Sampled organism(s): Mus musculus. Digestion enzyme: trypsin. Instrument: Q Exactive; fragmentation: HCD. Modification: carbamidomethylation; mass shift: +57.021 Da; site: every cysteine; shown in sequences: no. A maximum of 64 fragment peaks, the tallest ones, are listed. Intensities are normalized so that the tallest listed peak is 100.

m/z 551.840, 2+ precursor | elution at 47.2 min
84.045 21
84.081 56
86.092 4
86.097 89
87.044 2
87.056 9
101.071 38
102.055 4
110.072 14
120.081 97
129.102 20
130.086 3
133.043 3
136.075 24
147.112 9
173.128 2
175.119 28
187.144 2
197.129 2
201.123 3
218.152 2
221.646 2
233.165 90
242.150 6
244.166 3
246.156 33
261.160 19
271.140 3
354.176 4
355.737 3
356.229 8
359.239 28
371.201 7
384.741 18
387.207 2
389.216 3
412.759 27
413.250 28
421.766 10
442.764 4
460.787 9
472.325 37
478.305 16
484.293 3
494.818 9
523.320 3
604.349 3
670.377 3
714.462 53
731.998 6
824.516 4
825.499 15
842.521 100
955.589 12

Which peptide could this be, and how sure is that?
FLQK(+114.04)ILAR, firm, 99%

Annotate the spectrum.
84.045 is immonium Q-NH3, 86.097 is immonium L/I, 101.071 is immonium Q, 120.081 is immonium F, 175.119 is y1, 233.165 is a2, 242.150 is internal LQ, 246.156 is y2, 261.160 is b2, 356.229 is internal K(+114.04)I, 359.239 is y3, 371.201 is internal QK(+114.04), 389.216 is b3, 413.250 is y6-NH3++, 421.766 is y6++, 472.325 is y4, 478.305 is y7++, 714.462 is y5, 825.499 is y6-NH3, 842.521 is y6

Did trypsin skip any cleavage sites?
Zero.